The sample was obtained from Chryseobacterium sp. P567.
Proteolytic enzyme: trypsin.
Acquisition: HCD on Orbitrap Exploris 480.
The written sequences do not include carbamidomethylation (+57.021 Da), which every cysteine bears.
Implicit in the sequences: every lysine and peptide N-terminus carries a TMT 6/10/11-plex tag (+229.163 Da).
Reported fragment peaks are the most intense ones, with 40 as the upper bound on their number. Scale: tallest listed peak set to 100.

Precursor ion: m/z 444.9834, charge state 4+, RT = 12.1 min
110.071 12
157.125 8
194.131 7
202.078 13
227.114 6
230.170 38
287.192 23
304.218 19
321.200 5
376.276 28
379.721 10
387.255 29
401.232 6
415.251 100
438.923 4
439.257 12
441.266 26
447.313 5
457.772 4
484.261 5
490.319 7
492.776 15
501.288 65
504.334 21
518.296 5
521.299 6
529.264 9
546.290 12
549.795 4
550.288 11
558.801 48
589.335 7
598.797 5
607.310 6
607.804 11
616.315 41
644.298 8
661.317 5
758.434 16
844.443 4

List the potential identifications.
GQMDDSRPGNNK [0.99]

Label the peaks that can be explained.
376.276: y1 +K, 490.319: y2 +N, 758.434: y5 +PGN, 379.721: y5++, 457.772: y6++ +R, 501.288: y7++ +S, 558.801: y8++ +D, 616.315: y9++ +D, 287.192: b1 +G, 415.251: b2 +Q, 546.290: b3 +M, 661.317: b4 +D, 644.298: b10++, 492.776: y7-NH3++, 549.795: y8-H2O++, 550.288: y8-NH3++, 607.310: y9-H2O++, 607.804: y9-NH3++, 529.264: b3-NH3, 387.255: a2, 518.296: a3, 230.170: whole tag